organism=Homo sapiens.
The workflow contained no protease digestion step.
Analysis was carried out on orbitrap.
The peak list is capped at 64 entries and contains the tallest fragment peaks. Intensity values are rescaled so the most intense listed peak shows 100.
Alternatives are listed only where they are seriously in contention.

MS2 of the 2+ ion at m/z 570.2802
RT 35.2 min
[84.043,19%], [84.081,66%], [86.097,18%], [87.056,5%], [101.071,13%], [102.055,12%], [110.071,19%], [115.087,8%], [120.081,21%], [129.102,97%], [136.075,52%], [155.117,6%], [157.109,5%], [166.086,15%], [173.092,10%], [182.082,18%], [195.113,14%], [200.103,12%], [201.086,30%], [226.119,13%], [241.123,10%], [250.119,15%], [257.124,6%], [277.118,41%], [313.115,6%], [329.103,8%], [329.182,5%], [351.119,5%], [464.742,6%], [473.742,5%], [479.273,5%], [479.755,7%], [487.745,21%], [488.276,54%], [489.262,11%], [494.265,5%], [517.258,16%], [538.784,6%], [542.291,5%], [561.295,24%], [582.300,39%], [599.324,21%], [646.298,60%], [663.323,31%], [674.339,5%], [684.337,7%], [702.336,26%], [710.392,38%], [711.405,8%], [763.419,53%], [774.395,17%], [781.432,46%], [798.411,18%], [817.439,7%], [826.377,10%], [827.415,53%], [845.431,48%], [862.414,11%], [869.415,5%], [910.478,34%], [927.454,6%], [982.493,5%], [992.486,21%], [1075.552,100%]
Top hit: RM[Oxidation]NVEKAEF (prob. 0.99)
Chemical formula: C48H78N14O16S; Theoretical neutral mass: 1138.5441 Da; Bonds covered: 5 of 8; From protein: Breast cancer type 1 susceptibility protein (BRCA1, P38398); Measured neutral mass: 1138.546 Da; Residues the ladder does not order: R1-V4
Peak assignments: 84.081 (imm K-NH3); 87.056 (imm N); 102.055 (imm E); 120.081 (imm F); 166.086 (y1); 277.118 (y2-H2O); 329.182 (int. EKA); 487.745 (b8++); 489.262 (a4); 494.265 (y4); 517.258 (b4); 582.300 (b5-CH4SO); 646.298 (b5); 710.392 (b6-CH4SO); 774.395 (b6); 781.432 (b7-CH4SO); 817.439 (a7); 827.415 (b7-H2O); 845.431 (b7); 910.478 (b8-CH4SO)